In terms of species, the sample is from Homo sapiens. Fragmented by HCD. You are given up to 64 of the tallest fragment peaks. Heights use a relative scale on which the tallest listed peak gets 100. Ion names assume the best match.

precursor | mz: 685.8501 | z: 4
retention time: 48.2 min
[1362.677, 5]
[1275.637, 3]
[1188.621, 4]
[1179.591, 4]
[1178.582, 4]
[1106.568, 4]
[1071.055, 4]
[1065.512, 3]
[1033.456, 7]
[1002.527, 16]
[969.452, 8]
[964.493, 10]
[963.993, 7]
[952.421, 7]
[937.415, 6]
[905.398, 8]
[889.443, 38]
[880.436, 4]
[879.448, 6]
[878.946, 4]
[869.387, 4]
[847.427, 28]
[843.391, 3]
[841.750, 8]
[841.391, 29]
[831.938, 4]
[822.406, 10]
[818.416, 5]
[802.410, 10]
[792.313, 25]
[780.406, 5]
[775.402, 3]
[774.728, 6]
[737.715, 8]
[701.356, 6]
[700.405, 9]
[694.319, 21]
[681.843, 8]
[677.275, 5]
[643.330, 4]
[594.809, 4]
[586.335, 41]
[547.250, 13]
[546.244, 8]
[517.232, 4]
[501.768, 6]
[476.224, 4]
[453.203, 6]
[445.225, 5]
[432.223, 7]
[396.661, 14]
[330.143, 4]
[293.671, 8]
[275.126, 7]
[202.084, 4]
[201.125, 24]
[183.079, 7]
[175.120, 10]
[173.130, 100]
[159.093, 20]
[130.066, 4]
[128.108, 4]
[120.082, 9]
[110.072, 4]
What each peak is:
m/z 173.130: a2
m/z 586.335: y5
m/z 889.443: y8
m/z 847.427: y23^3
m/z 201.125: b2
m/z 159.093: imm W
m/z 1002.527: y9
m/z 802.410: y7
m/z 175.120: y1
m/z 964.493: y17^2 isotope
m/z 293.671: y5^2
m/z 737.715: y20^3
m/z 681.843: y12^2
m/z 963.993: y17^2
m/z 501.768: y9^2
m/z 701.356: y6
m/z 818.416: y22^3
m/z 445.225: y8^2
m/z 780.406: y21^3
m/z 1362.677: y12
m/z 594.809: y10^2
m/z 330.143: internal SNQ
m/z 110.072: imm H
m/z 202.084: internal SN
m/z 1275.637: y11
Match: SISNQANVHQSVISSWLSTDPAKDR
Confidence in the match: 0.99
Lower-ranked matches: none in contention
PTMs: none; Theoretical neutral mass: 2739.3576 Da; Precursor mass error: +5.0 ppm; Intensity explained: 57%; Protein match: Nucleoporin Nup43 (NUP43, Q8NFH3)